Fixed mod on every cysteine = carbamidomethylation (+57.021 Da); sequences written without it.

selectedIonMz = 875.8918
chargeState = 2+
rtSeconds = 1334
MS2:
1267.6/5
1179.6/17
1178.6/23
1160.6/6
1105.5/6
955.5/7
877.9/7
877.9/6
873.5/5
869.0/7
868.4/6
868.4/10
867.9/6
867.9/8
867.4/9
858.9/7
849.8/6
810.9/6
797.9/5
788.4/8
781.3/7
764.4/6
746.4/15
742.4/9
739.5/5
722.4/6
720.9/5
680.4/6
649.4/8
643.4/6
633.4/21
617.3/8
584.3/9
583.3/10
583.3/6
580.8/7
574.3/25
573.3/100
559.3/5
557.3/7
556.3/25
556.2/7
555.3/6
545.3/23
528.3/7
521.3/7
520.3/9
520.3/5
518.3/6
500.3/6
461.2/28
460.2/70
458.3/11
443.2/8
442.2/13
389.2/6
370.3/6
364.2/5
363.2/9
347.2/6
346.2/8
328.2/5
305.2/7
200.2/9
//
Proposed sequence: DTENLPDWFLEDEK
Reliability: probable
Chemical formula: C78H111N17O29
Monoisotopic mass: 1749.7734 Da
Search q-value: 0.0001
Order not shown by the fragments: D1-E3, P6-F9, E11-K14
Ions assigned: 520.3 y4, 633.4 y5, 1178.6 y9, 346.2 b3, 460.2 b4, 573.3 b5, 1160.6 y9-H2O, 328.2 b3-H2O, 442.2 b4-H2O, 555.3 b5-H2O, 556.3 b5-NH3, 545.3 a5, 461.2 b4 13C, 557.3 b5-NH3 13C, 574.3 b5 13C, 1179.6 y9 13C

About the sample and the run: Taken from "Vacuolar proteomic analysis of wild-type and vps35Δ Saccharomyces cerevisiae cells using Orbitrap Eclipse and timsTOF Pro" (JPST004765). Sample from Saccharomyces cerevisiae. The sample: strain: BY4741; material: isolated vacuoles; genotype: vps35 deletion; time: stationary phase. Proteins were cut into peptides with trypsin. Fragment tolerance: 0.5 m/z.